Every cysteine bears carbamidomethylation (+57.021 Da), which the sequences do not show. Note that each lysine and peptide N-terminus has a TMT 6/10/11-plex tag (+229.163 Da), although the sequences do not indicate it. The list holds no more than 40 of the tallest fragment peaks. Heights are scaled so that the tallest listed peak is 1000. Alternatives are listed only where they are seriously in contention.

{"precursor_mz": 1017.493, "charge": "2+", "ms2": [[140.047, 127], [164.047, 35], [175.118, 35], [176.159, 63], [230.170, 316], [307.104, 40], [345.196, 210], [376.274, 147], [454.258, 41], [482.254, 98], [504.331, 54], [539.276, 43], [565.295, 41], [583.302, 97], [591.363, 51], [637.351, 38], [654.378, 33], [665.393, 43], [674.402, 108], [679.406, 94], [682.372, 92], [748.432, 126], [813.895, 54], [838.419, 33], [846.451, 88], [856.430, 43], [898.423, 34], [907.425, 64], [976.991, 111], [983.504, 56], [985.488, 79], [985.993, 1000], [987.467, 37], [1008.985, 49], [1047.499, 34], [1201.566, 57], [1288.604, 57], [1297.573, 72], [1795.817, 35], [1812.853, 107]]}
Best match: DHTVSSMHGDM[+15.9949]SQK
Match probability: 98%
Mods: oxidation on M11
Molecular formula: C77[13C]8H138N22[15N]2O29S2
Calculated mass: 2032.9712 Da
Explained intensity: 45%
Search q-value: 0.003
Observed mass: 2032.971 Da
Ion assignments:
- 230.170: cleaved tag
- 345.196: b1
- 376.274: y1
- 454.258: a2
- 482.254: b2
- 504.331: y2
- 565.295: b3-H2O
- 583.302: b3
- 591.363: y3
- 654.378: a4
- 674.402: y4-CH4SO
- 682.372: b4
- 838.419: b6-H2O
- 846.451: y6-CH4SO
- 856.430: b6
- 983.504: y7-CH4SO
- 985.488: prec-CH4SO²⁺
- 987.467: b7
- 1008.985: prec-NH3²⁺
- 1047.499: y7
- 1288.604: y10-CH4SO

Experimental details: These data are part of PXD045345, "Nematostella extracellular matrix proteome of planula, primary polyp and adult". The specimen is from Nematostella vectensis. The sample: material: decellularized mesoglea (extracellular matrix). The digest was prepared with trypsin. Mass spectrometer: Q Exactive.